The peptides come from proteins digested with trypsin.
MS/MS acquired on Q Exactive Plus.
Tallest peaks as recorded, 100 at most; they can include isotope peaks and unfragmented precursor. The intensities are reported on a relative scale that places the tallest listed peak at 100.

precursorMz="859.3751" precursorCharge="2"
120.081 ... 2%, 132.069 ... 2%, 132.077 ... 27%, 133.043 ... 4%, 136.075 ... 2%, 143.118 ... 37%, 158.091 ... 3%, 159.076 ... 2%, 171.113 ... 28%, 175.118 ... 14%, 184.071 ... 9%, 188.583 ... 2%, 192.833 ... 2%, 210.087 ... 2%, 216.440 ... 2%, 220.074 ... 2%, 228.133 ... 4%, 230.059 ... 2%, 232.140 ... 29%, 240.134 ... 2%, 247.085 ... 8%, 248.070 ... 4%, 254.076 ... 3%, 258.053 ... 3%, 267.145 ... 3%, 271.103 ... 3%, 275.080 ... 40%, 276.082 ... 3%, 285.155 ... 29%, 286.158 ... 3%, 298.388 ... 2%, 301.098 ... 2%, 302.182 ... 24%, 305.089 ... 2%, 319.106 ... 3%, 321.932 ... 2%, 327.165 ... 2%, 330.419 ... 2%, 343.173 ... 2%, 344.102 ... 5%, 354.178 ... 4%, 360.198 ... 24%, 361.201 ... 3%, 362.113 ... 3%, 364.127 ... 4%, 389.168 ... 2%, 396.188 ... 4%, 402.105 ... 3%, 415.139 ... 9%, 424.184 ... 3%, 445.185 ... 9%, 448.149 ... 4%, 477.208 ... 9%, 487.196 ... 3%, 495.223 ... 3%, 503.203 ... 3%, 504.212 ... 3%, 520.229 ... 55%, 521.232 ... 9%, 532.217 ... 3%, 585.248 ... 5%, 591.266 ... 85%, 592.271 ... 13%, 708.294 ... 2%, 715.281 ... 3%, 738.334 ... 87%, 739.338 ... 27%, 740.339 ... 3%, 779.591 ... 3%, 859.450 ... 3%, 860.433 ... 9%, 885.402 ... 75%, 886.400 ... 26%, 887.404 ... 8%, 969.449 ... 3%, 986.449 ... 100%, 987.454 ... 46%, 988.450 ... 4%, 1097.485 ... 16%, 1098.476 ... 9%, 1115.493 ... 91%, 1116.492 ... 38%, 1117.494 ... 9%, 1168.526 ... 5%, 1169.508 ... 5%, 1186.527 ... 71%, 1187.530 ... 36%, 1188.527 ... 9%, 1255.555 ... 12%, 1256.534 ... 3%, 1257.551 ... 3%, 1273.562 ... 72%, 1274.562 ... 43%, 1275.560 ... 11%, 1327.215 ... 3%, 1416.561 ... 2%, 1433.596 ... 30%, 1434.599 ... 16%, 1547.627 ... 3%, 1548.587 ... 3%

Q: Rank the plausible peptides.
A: {"GLNC(cam)SAETFFAC(cam)QGR": 0.99}

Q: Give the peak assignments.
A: 175.118 is y1 +R | 232.140 is y2 +G | 360.198 is y3 +Q | 520.229 is y4 +C(cam) | 591.266 is y5 +A | 738.334 is y6 +F | 885.402 is y7 +F | 986.449 is y8 +T | 1115.493 is y9 +E | 1186.527 is y10 +A | 1273.562 is y11 +S | 1433.596 is y12 +C(cam) | 1547.627 is y13 +N | 171.113 is b2 +GL | 285.155 is b3 +N | 445.185 is b4 +C(cam) | 532.217 is b5 +S | 158.091 is y1-NH3 | 343.173 is y3-NH3 | 503.203 is y4-NH3 | 1097.485 is y9-H2O | 1168.526 is y10-H2O | 1169.508 is y10-NH3 | 1255.555 is y11-H2O | 1256.534 is y11-NH3 | 1416.561 is y12-NH3 | 708.294 is y12-H2O 2+ | 267.145 is b3-H2O | 585.248 is b6-H2O | 143.118 is a2 | 159.076 is int(SA) | 220.074 is int(C(cam)S-CO) | 228.133 is int(LN) | 230.059 is int(C(cam)S-H2O) | 247.085 is int(NC(cam)-CO) | 248.070 is int(C(cam)S) | 275.080 is int(NC(cam)) | 301.098 is int(C(cam)SA-H2O) | 319.106 is int(C(cam)SA) | 344.102 is int(NC(cam)S-H2O) | 362.113 is int(NC(cam)S) | 389.168 is int(SAET) | 396.188 is int(TFF) | 448.149 is int(C(cam)SAE) | 120.081 is Imm-F | 133.043 is Imm-C(cam) | 276.082 is int(NC(cam)) isotope | 286.158 is b3 isotope | 361.201 is y3 isotope | 521.232 is y4 isotope | 592.271 is y5 isotope | 739.338 is y6 isotope | 740.339 is y6 2nd isotope | 886.400 is y7 isotope | 887.404 is y7 2nd isotope | 987.454 is y8 isotope | 988.450 is y8 2nd isotope | 1116.492 is y9 isotope | 1117.494 is y9 2nd isotope | 1187.530 is y10 isotope | 1188.527 is y10 2nd isotope | 1274.562 is y11 isotope | 1275.560 is y11 2nd isotope | 1434.599 is y12 isotope

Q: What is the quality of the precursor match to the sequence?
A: Theory gives m/z 859.3747; the error is then +0.5 ppm.

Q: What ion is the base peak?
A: The peak at m/z 986.449 belongs to y8, i.e. the last 8 residues (TFFACQGR), charge 1+.

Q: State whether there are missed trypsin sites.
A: No missed sites.